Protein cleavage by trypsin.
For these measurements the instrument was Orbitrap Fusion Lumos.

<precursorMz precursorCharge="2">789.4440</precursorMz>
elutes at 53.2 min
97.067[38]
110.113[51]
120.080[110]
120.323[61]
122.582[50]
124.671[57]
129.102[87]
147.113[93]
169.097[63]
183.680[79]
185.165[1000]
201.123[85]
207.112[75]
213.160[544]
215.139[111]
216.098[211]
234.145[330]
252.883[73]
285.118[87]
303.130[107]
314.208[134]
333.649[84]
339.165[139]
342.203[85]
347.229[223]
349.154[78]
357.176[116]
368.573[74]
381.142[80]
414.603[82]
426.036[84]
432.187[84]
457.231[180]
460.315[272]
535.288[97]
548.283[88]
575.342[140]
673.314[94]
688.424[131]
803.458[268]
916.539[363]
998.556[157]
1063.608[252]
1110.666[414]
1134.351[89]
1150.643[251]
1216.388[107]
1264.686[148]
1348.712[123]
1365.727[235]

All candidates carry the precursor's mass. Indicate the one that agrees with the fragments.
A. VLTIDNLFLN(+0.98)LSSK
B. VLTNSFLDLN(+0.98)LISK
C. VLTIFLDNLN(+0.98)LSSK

Option B: VLTNSFLDLN(+0.98)LISK. The number of matched b and y ions is 6 for A, 14 for B and 6 for C.

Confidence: confident, 99%
Assignments:
imm. F	120.080
y1-H2O+	129.102
y1+	147.113
a2+	185.165
IS internal	201.123
b2+	213.160
LT internal	215.139
TN internal	216.098
y2+	234.145
TNS-H2O internal	285.118
TNS internal	303.130
b3+	314.208
LDL internal	342.203
y3+	347.229
NSF internal	349.154
LDLN(+0.98) internal	457.231
y4+	460.315
y5+	575.342
y6+	688.424
y7+	803.458
y8+	916.539
y9+	1063.608
y10+	1150.643
y11+	1264.686
y12-NH3+	1348.712
y12+	1365.727